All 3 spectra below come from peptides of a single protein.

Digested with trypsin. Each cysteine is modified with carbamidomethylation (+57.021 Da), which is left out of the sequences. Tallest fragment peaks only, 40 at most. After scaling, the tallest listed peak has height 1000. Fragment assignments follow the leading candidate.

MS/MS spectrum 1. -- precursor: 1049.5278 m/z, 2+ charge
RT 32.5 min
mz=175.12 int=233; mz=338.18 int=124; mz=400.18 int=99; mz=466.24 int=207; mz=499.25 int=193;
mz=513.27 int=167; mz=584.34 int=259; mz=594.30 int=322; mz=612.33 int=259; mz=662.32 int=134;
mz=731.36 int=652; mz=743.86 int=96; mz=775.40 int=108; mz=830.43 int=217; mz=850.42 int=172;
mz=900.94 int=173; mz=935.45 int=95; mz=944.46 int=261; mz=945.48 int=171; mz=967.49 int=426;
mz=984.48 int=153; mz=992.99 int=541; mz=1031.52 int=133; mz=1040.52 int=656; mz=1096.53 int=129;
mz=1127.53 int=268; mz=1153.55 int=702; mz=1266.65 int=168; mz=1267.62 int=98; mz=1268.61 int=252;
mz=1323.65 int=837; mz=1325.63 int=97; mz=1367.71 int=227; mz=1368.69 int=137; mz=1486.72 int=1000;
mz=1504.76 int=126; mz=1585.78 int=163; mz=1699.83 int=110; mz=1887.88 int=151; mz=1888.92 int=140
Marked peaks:
175.12,y_1 +R
338.18,y_2 +Y
466.24,y_3 +Q
594.30,y_4 +Q
731.36,y_5 +H
830.43,y_6 +V
967.49,y_7 +H
1096.53,y_8 +E
1153.55,y_9 +G
1266.65,y_10 +L
1323.65,y_11 +G
1486.72,y_12 +Y
743.86,y_12^2+
1585.78,y_13 +V
1699.83,y_14 +N
850.42,y_14^2+
900.94,y_15^2+ +T
944.46,y_16^2+ +S
992.99,y_17^2+ +P
513.27,b_5
612.33,b_6 +V
775.40,b_7 +Y
1268.61,b_12
1367.71,b_13 +V
1504.76,b_14 +H
935.45,y_16-H2O^2+
984.48,y_17-NH3^2+
584.34,a_6
1040.52,precursor-H2O^2+
400.18,int. PSTN
499.25,int. PSTNV
Peptide call: LPSTNVYGLGEHVHQQYR, firm, 99%

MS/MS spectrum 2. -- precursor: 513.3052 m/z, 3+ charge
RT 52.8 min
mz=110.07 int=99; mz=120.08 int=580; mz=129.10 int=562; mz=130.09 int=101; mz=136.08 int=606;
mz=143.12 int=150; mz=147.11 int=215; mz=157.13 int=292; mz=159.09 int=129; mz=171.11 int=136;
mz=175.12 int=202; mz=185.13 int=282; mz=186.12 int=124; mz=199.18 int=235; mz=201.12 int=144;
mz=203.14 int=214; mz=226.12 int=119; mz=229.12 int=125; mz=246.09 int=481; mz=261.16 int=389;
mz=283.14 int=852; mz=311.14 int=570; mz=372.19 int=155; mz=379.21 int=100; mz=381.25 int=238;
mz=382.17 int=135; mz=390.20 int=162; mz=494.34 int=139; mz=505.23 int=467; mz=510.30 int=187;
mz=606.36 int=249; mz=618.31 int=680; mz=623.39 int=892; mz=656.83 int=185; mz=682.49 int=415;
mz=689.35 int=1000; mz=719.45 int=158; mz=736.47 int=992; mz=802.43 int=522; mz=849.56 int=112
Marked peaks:
147.11,y_1 +K
261.16,y_2 +N
390.20,y_3 +E
505.23,y_4 +D
618.31,y_5 +L
689.35,y_6 +A
802.43,y_7 +I
510.30,b_5
623.39,b_6 +L
736.47,b_7 +I
849.56,b_8 +I
129.10,y_1-H2O
130.09,y_1-NH3
372.19,y_3-H2O
226.12,b_2-NH3
606.36,b_6-NH3
719.45,b_7-NH3
143.12,int. LG-CO
157.13,int. IA-CO
171.11,int. LG
185.13,int. IA
201.12,int. LD-CO
229.12,int. LD
381.25,int. PLGL
494.34,int. PLGLI
Peptide call: KNPLGLIIALDENK, firm, 99%

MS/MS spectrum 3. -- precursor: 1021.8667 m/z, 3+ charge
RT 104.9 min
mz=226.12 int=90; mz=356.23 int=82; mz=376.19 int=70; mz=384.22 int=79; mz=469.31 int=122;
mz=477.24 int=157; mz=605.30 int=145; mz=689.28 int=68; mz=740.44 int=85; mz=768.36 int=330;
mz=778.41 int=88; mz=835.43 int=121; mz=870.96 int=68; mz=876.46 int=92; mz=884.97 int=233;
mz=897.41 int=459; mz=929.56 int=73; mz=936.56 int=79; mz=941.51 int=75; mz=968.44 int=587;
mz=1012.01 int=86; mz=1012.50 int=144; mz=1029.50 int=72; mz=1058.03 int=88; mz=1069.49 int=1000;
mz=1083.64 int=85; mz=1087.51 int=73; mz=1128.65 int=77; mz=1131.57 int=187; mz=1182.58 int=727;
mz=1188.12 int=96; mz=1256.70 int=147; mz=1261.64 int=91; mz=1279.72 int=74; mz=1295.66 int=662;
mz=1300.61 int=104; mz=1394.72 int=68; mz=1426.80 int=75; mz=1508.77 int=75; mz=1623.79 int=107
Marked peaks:
376.19,y_3 +SNR
477.24,y_4 +T
605.30,y_5 +Q
768.36,y_6 +Y
897.41,y_7 +E
968.44,y_8 +A
1069.49,y_9 +T
1182.58,y_10 +L
1295.66,y_11 +L
1394.72,y_12 +V
1508.77,y_13 +N
1623.79,y_14 +D
356.23,b_3 +LKN
469.31,b_4 +L
740.44,b_7 +PSS
936.56,b_9 +PV
778.41,b_15^2+
835.43,b_16^2+ +N
884.97,b_17^2+ +V
941.51,b_18^2+ +L
876.46,b_17-NH3^2+
Peptide call: LKNLPSSPVFGSNVDNVLLTAEYQTSNR, firm, 99%

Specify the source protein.
Maltase-glucoamylase (MGAM, O43451, Homo sapiens).